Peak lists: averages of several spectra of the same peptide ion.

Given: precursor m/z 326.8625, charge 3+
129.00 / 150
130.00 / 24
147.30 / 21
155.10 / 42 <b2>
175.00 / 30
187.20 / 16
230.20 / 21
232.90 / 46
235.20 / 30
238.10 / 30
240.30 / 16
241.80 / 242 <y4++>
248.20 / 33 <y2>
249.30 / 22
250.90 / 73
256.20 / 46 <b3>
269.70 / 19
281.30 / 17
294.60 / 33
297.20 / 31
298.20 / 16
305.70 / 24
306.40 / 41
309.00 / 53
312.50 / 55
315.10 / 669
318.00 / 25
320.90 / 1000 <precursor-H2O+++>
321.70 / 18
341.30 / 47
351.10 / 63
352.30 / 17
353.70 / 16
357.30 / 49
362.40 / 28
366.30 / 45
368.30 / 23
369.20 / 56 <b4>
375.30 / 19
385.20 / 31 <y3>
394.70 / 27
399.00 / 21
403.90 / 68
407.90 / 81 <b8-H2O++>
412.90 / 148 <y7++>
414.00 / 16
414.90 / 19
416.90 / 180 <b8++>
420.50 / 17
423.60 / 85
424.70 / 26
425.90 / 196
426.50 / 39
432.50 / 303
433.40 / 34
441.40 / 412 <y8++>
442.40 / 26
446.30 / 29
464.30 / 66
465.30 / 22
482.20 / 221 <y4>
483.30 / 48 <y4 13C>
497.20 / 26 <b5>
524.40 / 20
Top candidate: PGTIKPHTK (high)
PTMs: none
Intensity explained: 48%
Bond coverage: 8 of 8
Residues whose order the peaks leave open: none

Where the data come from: The specimen is from Escherichia coli. Fragmentation technique: CID. Fragment masses are of low resolution, good to about 0.5 m/z.